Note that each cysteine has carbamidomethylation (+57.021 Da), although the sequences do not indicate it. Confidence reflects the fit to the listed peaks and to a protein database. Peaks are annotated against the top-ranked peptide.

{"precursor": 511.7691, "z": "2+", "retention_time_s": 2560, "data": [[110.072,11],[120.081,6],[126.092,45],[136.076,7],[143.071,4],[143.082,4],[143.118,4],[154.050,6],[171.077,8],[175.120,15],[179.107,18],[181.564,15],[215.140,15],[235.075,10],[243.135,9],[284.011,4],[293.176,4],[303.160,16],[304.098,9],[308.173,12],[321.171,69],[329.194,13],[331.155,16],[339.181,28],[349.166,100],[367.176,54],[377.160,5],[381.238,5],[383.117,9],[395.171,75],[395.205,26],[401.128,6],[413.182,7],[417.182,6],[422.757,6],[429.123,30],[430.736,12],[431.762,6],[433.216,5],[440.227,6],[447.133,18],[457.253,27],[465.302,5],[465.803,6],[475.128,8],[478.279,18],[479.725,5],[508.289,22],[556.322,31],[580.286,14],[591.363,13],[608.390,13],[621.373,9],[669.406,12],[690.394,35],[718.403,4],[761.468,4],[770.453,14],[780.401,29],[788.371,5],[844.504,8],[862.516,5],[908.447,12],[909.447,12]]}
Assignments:
175.120,y1
433.216,y4
580.286,y5
780.401,y7
909.447,y8
243.135,b2
215.140,a2
120.081,F immonium
Suggested sequence: LESLFNSGR (0.90)
Calculated monoisotopic mass: 1021.5193 Da
Mass error: +4.3 ppm
Share of listed intensity explained: 10%
Backbone bonds with an ion: 5 of 8
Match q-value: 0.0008
Taxon: Saccharomyces cerevisiae
Observed mass: 1021.524 Da

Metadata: The sample material stems from Saccharomyces cerevisiae. Conditions of this sample: material: cells; medium: medium lacking leucine and uracil. The protein sample was treated with trypsin for digestion. Instrument and fragmentation method: Orbitrap Eclipse, HCD.